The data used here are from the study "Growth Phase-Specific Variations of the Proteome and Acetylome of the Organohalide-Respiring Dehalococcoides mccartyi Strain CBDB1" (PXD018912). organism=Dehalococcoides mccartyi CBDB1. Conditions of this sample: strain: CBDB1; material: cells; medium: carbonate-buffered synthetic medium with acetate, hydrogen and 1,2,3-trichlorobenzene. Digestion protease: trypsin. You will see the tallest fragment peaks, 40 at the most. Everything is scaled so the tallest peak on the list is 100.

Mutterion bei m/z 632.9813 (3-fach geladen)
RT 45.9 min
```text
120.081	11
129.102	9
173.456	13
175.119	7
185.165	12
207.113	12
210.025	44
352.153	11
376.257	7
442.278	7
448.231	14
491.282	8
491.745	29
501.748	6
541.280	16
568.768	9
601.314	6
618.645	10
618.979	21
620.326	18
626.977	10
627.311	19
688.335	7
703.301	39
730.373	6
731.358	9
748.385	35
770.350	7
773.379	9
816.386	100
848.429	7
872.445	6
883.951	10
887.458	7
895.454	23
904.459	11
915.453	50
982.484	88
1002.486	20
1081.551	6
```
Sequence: [Carbamyl]-SASREELVSFQEDTKK
Conf.: 90%
PTMs: carbamylation on the N-terminus
Theoretical neutral mass: 1895.9225 Da
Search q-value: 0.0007
Protein match: Uncharacterized protein (cbdbA1331, A0A916NZW8)
Position in protein: 70-85
Neutral mass: 1895.922 Da
Stretches of unproven order: S3-E6, T14-K16
Peaks accounted for:
```text
120.081	11 [imm(F)]
129.102	9 [y1-H2O]
173.456	13 [?]
175.119	7 [?]
185.165	12 [?]
207.113	12 [?]
210.025	44 [?]
352.153	11 [b6^2+]
376.257	7 [y3]
442.278	7 [?]
448.231	14 [y7^2+]
491.282	8 [y4]
491.745	29 [y8^2+]
501.748	6 [b9^2+]
541.280	16 [y9^2+]
568.768	9 [?]
601.314	6 [?]
618.645	10 [?]
618.979	21 [?]
620.326	18 [y5]
626.977	10 [precursor-H2O^3+]
627.311	19 [precursor-NH3^3+]
688.335	7 [?]
703.301	39 [b6]
730.373	6 [y6-H2O]
731.358	9 [y6-NH3]
748.385	35 [y6]
770.350	7 [?]
773.379	9 [?]
816.386	100 [b7]
848.429	7 [y14^2+]
872.445	6 [?]
883.951	10 [y15^2+]
887.458	7 [a8]
895.454	23 [y7]
904.459	11 [?]
915.453	50 [b8]
982.484	88 [y8]
1002.486	20 [b9]
1081.551	6 [y9]
```